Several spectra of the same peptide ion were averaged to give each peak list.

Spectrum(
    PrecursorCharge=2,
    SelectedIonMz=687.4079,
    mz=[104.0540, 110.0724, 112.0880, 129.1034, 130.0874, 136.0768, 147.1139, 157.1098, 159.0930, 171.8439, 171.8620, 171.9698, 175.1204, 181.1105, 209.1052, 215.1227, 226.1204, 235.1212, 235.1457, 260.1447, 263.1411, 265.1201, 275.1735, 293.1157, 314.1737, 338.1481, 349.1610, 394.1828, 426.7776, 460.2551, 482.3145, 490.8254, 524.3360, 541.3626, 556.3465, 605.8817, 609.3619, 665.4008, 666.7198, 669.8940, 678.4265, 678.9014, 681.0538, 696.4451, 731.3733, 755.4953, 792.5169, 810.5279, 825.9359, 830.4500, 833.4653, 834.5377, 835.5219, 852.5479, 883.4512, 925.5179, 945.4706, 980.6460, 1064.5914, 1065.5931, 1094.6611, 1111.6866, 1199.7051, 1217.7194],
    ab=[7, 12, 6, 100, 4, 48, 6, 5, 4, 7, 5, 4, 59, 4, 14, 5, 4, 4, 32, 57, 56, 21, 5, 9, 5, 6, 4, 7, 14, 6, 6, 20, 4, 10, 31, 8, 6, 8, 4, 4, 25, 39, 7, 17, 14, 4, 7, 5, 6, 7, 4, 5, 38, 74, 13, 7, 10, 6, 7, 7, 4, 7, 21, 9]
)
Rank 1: YVMKPTLPIRR [0.99]
Modified residues: none | Molecular formula: C63H108N18O14S | Monoisotopic mass: 1372.8013 Da | Cleavages seen: 7 of 10 | Order not fixed by the main ion series: T6-L7, P8-R10
Marked peaks: 104.0540 [immonium M], 112.0880 [immonium R-NH3], 136.0768 [immonium Y], 157.1098 [y(1)-H2O], 175.1204 [y(1)], 235.1457 [a(2)], 260.1447 [internal MK], 263.1411 [b(2)], 394.1828 [b(3)], 426.7776 [y(7)^2], 482.3145 [y(8)-NH3^2], 490.8254 [y(8)^2], 524.3360 [y(4)-NH3], 541.3626 [y(4)], 556.3465 [y(9)^2], 605.8817 [y(10)^2], 678.4265 [internal PTLPIR], 678.9014 [p-NH3^2], 755.4953 [y(6)], 833.4653 [b(7)], 834.5377 [y(7)-H2O], 835.5219 [y(7)-NH3], 852.5479 [y(7)], 980.6460 [y(8)], 1094.6611 [y(9)-NH3], 1111.6866 [y(9)], 1199.7051 [b(10)]

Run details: The sample was prepared from Escherichia coli. Fragmentation was carried out by HCD.